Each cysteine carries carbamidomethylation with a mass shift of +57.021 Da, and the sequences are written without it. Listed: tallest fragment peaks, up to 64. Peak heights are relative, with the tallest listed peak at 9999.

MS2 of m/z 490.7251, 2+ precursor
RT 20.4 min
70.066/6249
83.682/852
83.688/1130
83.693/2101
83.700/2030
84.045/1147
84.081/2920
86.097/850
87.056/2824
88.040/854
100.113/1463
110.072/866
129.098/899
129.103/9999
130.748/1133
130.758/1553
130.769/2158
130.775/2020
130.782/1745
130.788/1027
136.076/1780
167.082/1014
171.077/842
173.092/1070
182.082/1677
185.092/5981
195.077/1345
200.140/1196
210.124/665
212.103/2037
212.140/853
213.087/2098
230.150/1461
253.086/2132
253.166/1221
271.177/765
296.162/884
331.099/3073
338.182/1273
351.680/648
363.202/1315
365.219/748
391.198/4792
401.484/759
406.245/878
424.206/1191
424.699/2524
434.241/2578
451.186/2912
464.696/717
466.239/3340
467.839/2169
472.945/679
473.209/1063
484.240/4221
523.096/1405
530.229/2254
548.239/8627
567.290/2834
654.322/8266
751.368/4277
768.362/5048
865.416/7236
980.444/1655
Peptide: DPNSTQRY
Match confidence: very high
Mods: none
Intensity explained: 39%
Cleavages seen: 7 of 7
Source protein: Exportin-5 (XPO5, Q9HAV4)
Location: 22-29
Protein's organism: Homo sapiens
Order not shown by the fragments: none
Peak annotations:
70.066/6249 = imm. P
83.682/852 = none
83.688/1130 = none
83.693/2101 = none
83.700/2030 = none
84.045/1147 = imm. Q-NH3
84.081/2920 = none
86.097/850 = none
87.056/2824 = imm. N
88.040/854 = a_1
100.113/1463 = none
110.072/866 = none
129.098/899 = none
129.103/9999 = none
130.748/1133 = none
130.758/1553 = none
130.769/2158 = none
130.775/2020 = none
130.782/1745 = none
130.788/1027 = none
136.076/1780 = imm. Y
167.082/1014 = none
171.077/842 = none
173.092/1070 = none
182.082/1677 = y_1
185.092/5981 = a_2
195.077/1345 = b_2-H2O
200.140/1196 = none
210.124/665 = none
212.103/2037 = none
212.140/853 = none
213.087/2098 = b_2
230.150/1461 = none
253.086/2132 = none
253.166/1221 = none
271.177/765 = none
296.162/884 = none
331.099/3073 = none
338.182/1273 = y_2
351.680/648 = none
363.202/1315 = none
365.219/748 = none
391.198/4792 = none
401.484/759 = none
406.245/878 = none
424.206/1191 = y_7-H2O++
424.699/2524 = y_7-NH3++
434.241/2578 = none
451.186/2912 = none
464.696/717 = none
466.239/3340 = y_3
467.839/2169 = none
472.945/679 = none
473.209/1063 = none
484.240/4221 = none
523.096/1405 = none
530.229/2254 = none
548.239/8627 = none
567.290/2834 = y_4
654.322/8266 = y_5
751.368/4277 = none
768.362/5048 = y_6
865.416/7236 = y_7
980.444/1655 = precursor

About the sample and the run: Source species: Homo sapiens. Measurement was carried out with no protease digestion. Instrument of acquisition: Q Exactive HF.